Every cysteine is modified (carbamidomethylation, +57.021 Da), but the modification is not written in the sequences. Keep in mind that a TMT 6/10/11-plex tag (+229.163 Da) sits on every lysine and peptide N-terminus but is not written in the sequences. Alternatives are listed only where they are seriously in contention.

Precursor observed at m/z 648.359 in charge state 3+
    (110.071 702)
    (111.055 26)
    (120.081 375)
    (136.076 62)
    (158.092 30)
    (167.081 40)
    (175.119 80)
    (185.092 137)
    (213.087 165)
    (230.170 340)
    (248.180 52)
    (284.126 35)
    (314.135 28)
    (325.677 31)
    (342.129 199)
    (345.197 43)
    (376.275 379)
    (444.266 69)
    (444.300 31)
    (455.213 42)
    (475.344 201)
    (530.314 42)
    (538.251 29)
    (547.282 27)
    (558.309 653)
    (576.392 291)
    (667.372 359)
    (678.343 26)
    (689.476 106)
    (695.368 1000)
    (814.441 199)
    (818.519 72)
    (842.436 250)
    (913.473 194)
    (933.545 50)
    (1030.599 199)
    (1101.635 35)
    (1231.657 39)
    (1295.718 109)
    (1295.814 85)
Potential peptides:
- DVNHFAPDELTVK: 0.99
Modifications: only the fixed ones
Bond coverage: 12 of 12
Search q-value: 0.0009
Protein's organism: Homo sapiens
Precursor neutral mass: 1942.055 Da
Stretches of unproven order: none
Labelled peaks: 110.071: Imm-H; 120.081: Imm-F; 185.092: int. PD-CO; 213.087: int. PD; 230.170: cleaved tag; 284.126: int. APD; 342.129: int. PDE; 345.197: b1; 376.275: y1; 444.266: b2; 455.213: int. PDEL; 475.344: y2; 530.314: a3; 558.309: b3; 576.392: y3; 667.372: a4; 678.343: b4-NH3; 689.476: y4; 695.368: b4; 814.441: a5; 818.519: y5; 842.436: b5; 913.473: b6; 933.545: y6; 1030.599: y7; 1101.635: y8

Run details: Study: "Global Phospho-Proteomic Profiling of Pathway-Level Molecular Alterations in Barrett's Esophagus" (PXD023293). The origin of the sample is Homo sapiens. Experimental condition: material: esophageal biopsy; multiplexed: Barrett's esophagus, paired adjacent normal and non-Barrett's control biopsies. Proteolysis: trypsin. The experiment used Q Exactive HF-X as its mass spectrometer. Fragment peaks have been charge-reduced to 1+ wherever their charge could be determined.